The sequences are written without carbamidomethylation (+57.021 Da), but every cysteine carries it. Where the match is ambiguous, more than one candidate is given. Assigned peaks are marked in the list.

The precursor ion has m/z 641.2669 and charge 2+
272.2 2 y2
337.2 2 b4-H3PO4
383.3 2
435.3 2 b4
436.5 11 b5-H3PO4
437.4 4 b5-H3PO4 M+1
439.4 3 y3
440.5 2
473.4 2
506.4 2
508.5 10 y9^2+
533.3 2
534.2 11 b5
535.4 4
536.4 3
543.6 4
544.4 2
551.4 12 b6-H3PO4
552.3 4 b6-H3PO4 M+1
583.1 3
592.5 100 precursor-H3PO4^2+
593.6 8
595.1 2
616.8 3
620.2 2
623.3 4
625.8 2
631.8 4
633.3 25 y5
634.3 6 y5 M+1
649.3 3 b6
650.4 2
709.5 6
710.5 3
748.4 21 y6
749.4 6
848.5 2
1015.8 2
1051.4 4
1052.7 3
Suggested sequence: VS(+79.97)PAVDPPS(+79.97)PR
Posterior probability: 0.99
Mods: phosphorylation on S2 and phosphorylation on S9 | Formula: C49H82N14O22P2 | Precursor mass error: -0.8 ppm | Bonds covered: 6 of 10

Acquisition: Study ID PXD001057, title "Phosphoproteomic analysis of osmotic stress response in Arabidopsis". organism=Arabidopsis thaliana. Seedlings grown in liquid culture 10 d with 14N or 15N nitrogen; mixed 1:1 (treated/control); soluble proteins methanol/chloroform precipitated, trypsin digested, SCX fractionated, TiO2 phosphopeptide enrichment, LC-MS/MS on LTQ Orbitrap. Sample conditions: strain: Columbia-0; genotype: wild type; time: 10 d growth, 5 min treatment; medium: modified Murashige and Skoog liquid medium with 1% sucrose; extract: soluble fraction, phosphopeptides enriched by TiO2; fraction: SCX fraction 3. Mass spectrometer used: LTQ Orbitrap. Fragment masses are of low resolution, good to about 0.5 m/z.